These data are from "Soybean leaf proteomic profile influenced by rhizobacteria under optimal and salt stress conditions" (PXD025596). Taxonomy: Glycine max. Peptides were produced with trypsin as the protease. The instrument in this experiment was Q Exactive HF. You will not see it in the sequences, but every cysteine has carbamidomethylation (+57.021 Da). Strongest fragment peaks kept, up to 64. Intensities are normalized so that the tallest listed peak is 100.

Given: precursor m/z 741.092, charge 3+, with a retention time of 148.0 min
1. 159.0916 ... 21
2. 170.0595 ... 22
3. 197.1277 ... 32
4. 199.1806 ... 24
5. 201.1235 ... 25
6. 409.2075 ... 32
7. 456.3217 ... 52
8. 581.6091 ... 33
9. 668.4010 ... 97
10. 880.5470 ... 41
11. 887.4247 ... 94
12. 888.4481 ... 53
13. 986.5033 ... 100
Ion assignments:
456.3217 → y4
668.4010 → y6 +PD
880.5470 → y8 +VI
887.4247 → b9
986.5033 → b10 +V
197.1277 → int PV
409.2075 → int PDPV
First choice: RGGSPGDLFVILEVIPDPVLK
How sure: probable
PTMs: none; Monoisotopic mass: 2220.2518 Da; Intensity explained: 72%; Bond coverage: 5 of 20; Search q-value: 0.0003; Protein's organism: Glycine max; Measured neutral mass: 2220.254 Da; Order not fixed by the main ion series: R1-F9, I11-E13, V14-I15, P16-D17, P18-K21